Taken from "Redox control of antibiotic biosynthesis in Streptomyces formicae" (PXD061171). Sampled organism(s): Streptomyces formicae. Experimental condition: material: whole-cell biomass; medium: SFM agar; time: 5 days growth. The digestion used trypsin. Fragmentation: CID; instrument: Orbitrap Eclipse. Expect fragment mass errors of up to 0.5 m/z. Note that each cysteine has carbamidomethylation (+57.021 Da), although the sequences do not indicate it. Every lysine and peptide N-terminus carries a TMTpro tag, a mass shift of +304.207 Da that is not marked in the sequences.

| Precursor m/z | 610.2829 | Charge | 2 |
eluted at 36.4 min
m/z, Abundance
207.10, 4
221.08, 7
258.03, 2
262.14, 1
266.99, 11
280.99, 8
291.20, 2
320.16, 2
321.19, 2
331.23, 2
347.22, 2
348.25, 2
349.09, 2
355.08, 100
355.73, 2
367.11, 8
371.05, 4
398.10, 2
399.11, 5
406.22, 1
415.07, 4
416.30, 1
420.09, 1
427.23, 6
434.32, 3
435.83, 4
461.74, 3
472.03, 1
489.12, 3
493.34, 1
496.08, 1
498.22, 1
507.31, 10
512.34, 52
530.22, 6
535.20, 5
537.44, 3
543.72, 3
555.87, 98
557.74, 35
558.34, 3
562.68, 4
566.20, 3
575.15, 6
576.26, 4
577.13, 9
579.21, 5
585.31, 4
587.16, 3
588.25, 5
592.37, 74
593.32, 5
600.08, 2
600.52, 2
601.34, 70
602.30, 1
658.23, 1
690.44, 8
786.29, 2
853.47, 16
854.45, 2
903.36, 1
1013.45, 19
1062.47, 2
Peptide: EQQYCTS 99%
Modified residues: only the fixed ones
Elemental formula: C44[13C]7H79N11[15N]2O19S
Monoisotopic mass: 1218.5511 Da
Source protein: Zinc carboxypeptidase (KY5_5133c, A0A291QEK4)
Location: 439-445
Observed mass: 1218.551 Da
Peak annotations:
207.10,y(2)
367.11,y(3)
434.32,b(1)
530.22,y(4)
601.34,precursor-H2O++
690.44,b(3)
853.47,b(4)
854.45,b(4) isotope
1013.45,b(5)